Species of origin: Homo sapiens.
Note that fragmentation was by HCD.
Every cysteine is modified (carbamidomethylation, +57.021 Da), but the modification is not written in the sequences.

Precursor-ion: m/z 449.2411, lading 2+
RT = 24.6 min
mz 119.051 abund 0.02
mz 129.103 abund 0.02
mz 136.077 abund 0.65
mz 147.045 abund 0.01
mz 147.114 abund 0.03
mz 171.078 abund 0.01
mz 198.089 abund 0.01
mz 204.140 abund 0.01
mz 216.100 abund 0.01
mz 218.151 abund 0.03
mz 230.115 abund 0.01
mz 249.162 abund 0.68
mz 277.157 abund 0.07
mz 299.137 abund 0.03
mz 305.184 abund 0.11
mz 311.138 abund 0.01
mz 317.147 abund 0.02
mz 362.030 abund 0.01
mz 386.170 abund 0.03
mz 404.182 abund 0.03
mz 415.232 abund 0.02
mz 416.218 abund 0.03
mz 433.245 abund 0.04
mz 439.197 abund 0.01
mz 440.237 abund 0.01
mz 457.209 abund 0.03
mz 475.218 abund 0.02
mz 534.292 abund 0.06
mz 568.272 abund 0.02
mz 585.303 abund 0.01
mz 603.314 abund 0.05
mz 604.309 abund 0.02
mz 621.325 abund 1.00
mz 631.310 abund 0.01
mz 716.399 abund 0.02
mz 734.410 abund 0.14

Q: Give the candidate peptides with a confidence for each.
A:
1. YISTQSAK (confidence 99%)

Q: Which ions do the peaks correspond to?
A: 147.114 -> y1, 218.151 -> y2, 305.184 -> y3, 433.245 -> y4, 534.292 -> y5, 621.325 -> y6, 734.410 -> y7, 277.157 -> b2, 129.103 -> y1-H2O, 415.232 -> y4-H2O, 416.218 -> y4-NH3, 603.314 -> y6-H2O, 716.399 -> y7-H2O, 249.162 -> a2, 440.237 -> precursor-H2O 2+, 198.089 -> int(QS-H2O), 216.100 -> int(QS), 230.115 -> int(TQ), 299.137 -> int(STQ-H2O), 317.147 -> int(STQ), 404.182 -> int(STQS), 136.077 -> imm. Y

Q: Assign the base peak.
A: m/z 621.325 is due to y6, that is, the last 6 residues (STQSAK), charge 1+.

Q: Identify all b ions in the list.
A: b2.